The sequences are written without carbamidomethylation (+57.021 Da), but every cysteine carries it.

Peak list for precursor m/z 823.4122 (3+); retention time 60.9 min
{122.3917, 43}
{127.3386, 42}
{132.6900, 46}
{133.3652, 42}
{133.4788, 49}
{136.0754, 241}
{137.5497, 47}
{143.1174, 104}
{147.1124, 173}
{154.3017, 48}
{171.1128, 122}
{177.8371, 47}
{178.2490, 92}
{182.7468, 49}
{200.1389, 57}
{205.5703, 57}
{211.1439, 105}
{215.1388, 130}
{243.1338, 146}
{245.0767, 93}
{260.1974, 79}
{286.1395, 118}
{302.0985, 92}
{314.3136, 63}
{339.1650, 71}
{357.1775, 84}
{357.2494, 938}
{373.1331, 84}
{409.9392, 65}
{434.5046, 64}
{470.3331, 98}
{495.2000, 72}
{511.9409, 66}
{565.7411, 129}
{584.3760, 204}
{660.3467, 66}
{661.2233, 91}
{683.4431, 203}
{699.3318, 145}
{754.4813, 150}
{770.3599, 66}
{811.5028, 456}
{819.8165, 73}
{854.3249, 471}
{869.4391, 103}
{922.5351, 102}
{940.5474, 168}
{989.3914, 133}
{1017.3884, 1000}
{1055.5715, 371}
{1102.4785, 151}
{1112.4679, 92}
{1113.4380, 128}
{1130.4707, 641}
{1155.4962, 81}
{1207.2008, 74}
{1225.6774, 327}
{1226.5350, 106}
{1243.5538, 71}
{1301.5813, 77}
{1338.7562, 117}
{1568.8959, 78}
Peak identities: y1 = 147.11, y2 = 260.20, y3 = 357.25, y4 = 470.33, y5 = 584.38, y6 = 683.44, y7 = 754.48, y8 = 811.50, y9 = 940.55, y10 = 1055.57, y12 = 1225.68, y13 = 1338.76, b2 = 243.13, b3 = 357.18, b7 = 854.32, b8 = 1017.39, b9 = 1130.47, b10 = 1243.55, y9-18 = 922.54, b3-18 = 339.17, b9-18 = 1112.47, b9-17 = 1113.44, b10-17 = 1226.54, a2 = 215.14, a8 = 989.39, a9 = 1102.48, internal IG-28 = 143.12, internal IG = 171.11, internal IP = 211.14, internal DE = 245.08, internal GLD = 286.14, internal DEG = 302.10, internal DEGA = 373.13, internal PFD[Cation:Al]NY = 661.22, imm. Y = 136.08
Best hit: LENPFDNYIIGLDEGAVNIPLK, carrying an aluminium ion in place of three protons (+23.958 Da) at an undetermined site
Conf.: tentative
Close rivals: LENPFDNYILGLDEGAVNIPLK plus an aluminium ion in place of three protons (+23.958 Da), site not determined [tentative]
Measured neutral mass: 2467.215 Da

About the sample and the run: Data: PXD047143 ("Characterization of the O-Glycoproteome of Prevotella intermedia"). The sample comes from Prevotella intermedia ATCC 25611 = DSM 20706. Recorded for this sample: strain: ATCC 25611. Protease for the digest: trypsin. Tandem mass spectra were obtained on Orbitrap Fusion Lumos.